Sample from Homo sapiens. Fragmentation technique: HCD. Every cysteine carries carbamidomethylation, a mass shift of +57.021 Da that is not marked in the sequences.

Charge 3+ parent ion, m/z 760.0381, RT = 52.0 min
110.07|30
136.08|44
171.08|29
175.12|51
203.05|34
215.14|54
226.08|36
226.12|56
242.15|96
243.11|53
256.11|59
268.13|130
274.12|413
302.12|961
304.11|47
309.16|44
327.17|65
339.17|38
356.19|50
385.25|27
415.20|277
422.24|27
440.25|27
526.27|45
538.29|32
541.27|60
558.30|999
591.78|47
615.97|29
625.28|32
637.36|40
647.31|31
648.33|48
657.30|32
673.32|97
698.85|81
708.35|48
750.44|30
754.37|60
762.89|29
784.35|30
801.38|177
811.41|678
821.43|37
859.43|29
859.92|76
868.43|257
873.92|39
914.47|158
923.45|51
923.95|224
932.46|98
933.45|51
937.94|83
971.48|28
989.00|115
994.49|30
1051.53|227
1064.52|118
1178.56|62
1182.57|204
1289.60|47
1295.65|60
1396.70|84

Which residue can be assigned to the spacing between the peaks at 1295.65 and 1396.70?
It works out to 101.05, which fits threonine (T) (residue mass 101.05).

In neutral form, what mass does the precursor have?
M = (m/z − 1.00728) × 3 = 2277.092 Da.

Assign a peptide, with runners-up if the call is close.
(ac)-CVLQNPQTIMHIQDPASQR
Estimated confidence: 99%

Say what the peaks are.
* 110.07 = imm H
* 175.12 = y1
* 203.05 = b1
* 215.14 = internal TI
* 226.12 = internal PQ
* 242.15 = internal LQ
* 243.11 = internal QN
* 274.12 = a2
* 302.12 = b2
* 309.16 = internal PQT-H2O
* 327.17 = internal PQT
* 356.19 = internal LQN
* 415.20 = b3
* 440.25 = internal PQTI
* 526.27 = y9++
* 541.27 = y5-NH3
* 558.30 = y5
* 591.78 = y10++
* 648.33 = y11++
* 657.30 = b5
* 673.32 = y6
* 698.85 = y12++
* 708.35 = internal PQTIMH
* 762.89 = y13++
* 784.35 = y7-NH3
* 801.38 = y7
* 811.41 = y14++
* 859.43 = y15-H2O++
* 859.92 = y15-NH3++
* 868.43 = y15++
* 914.47 = y8
* 923.45 = y16-H2O++
* 923.95 = y16-NH3++
* 932.46 = y16++
* 989.00 = y17++
* 1051.53 = y9
* 1182.57 = y10
* 1295.65 = y11
* 1396.70 = y12

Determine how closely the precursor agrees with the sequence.
Compared with the calculated m/z (760.0404), the error amounts to -3.0 ppm.

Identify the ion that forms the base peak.
The peak at m/z 558.30 is assigned to y5, which represents the last 5 residues (PASQR), charge 1+.

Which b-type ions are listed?
b1, b2, b3 and b5.